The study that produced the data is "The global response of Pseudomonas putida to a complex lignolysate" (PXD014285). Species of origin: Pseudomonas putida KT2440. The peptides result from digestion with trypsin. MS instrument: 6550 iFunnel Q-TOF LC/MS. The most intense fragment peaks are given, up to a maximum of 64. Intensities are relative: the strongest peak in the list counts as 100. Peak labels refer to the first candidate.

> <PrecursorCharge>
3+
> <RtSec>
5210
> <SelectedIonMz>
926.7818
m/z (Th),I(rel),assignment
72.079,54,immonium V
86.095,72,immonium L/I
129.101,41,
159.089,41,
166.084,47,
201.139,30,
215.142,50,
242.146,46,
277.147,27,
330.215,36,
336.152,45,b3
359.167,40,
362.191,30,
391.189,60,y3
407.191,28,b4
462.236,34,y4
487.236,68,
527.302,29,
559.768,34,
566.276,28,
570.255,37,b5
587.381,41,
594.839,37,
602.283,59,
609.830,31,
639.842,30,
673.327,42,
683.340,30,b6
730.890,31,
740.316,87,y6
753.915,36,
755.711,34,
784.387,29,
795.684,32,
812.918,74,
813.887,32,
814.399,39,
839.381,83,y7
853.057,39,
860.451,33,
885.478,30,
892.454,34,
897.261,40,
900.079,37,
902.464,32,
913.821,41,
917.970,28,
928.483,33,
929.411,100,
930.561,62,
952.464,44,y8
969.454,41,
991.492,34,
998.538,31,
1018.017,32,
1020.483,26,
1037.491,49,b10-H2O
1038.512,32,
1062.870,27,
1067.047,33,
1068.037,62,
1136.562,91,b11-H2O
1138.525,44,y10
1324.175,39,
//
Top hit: SFTAYLDAVSVPFLEDALVDYATDR (confidence 90%)
Formula: C127H188N28O42; Calculated monoisotopic mass: 2777.3436 Da; Precursor mass error: -7.2 ppm; Protein: Fe/S biogenesis protein NfuA (nfuA, Q88KB2); Protein positions: 63-87; Residues the ladder does not order: S1-T3, D7-E15, D16-A17, D20-Y21, T23-R25